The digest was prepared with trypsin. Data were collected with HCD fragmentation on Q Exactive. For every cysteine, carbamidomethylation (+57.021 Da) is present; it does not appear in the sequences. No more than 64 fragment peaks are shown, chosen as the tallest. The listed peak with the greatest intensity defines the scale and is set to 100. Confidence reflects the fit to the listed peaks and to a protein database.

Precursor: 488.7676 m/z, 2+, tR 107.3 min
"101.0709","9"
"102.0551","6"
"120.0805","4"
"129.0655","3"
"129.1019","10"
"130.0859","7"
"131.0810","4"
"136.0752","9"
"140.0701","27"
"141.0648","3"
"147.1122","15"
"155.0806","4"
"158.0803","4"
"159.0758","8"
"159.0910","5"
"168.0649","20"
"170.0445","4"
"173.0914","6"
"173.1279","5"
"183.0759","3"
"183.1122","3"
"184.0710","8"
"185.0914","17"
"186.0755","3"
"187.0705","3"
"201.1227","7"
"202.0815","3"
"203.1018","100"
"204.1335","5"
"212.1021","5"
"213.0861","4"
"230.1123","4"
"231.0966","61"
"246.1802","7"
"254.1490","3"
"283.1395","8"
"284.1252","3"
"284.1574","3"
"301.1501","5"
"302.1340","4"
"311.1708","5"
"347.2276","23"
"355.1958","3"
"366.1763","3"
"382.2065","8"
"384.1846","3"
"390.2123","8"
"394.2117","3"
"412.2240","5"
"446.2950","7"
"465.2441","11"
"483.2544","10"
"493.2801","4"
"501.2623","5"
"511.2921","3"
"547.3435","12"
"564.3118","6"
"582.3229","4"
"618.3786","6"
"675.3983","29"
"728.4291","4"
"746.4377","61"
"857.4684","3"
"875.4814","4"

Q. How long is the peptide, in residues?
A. The peptide is 10 residues long.

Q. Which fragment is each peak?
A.
  101.0709 AG-CO internal
  102.0551 immonium E
  129.0655 AG internal
  129.1019 y1-H2O
  130.0859 y1-NH3
  147.1122 y1
  155.0806 AT-H2O internal
  173.0914 AT internal
  173.1279 TV-CO internal
  183.1122 TV-H2O internal
  201.1227 TV internal
  203.1018 a2
  212.1021 GAT-H2O internal
  213.0861 b2-H2O
  230.1123 GAT internal
  231.0966 b2
  246.1802 y2
  284.1252 b3-H2O
  301.1501 AGAT internal
  302.1340 b3
  347.2276 y3
  446.2950 y4
  547.3435 y5
  618.3786 y6
  675.3983 y7
  728.4291 y8-H2O
  746.4377 y8
  857.4684 y9-H2O
  875.4814 y9

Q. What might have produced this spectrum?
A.
  TEAGATVTVK [firm, 99%]

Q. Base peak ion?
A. mz=203.1018; ion=a2; description=the first 2 residues (TE), charge 1+, minus CO

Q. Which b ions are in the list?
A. b2 and b3.

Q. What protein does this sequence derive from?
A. Myosin-4 (MYH4, Q9Y623, Homo sapiens), residues 64 to 73 (not unique: other genes encoding it, 1).